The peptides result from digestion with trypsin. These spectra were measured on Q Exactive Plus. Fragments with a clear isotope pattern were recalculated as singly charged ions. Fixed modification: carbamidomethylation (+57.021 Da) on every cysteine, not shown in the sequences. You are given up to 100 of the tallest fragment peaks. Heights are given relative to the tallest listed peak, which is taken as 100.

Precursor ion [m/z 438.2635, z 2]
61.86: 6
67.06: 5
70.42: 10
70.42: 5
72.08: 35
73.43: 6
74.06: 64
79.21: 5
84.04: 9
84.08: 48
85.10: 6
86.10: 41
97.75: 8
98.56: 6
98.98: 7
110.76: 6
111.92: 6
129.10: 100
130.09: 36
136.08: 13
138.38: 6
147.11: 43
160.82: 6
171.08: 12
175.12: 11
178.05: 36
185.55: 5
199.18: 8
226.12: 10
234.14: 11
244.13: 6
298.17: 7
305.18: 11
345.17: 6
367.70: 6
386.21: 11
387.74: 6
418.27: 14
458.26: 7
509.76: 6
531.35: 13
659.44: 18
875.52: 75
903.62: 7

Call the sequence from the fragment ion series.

Since the precursor at m/z 438.2635 has charge 2+, its neutral mass is 874.512 Da.

Take water plus a proton (19.018) as the start and read the y series from the C-terminus:
y1 147.11: +128.09 = K
y2 234.14: +87.03 = S
y3 305.18: +71.04 = A
y4 418.27: +113.09 = L/I
y5 531.35: +113.08 = L/I
y6 659.44: +128.09 = K
Between the last y ion and the whole peptide (MH+): 216.08 = a gap (could be D + T, or E + S, in either order)

b ions read from the N-terminal end; the starting point is a proton (1.007):
b? 345.17: +344.16 = unidentified residues
b? 458.26: +113.09 = L/I

Putting the steps together: (216.08 Da)KLLASK. This is not a full sequence. Any L could be I.

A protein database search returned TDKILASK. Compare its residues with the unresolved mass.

- TD: calculated 216.075, observed 216.08
Peptide mass: 874.512 Da (calculated).

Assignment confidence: 99%
Peak annotations: y1 147.11, y2 234.14, y3 305.18, y4 418.27, y5 531.35, y6 659.44, y7^2+ 387.74, b3 345.17, b4 458.26, y1-H2O 129.10, y1-NH3 130.09, a1 74.06, p 875.52, imm. K-NH3 84.08, imm. L/I 86.10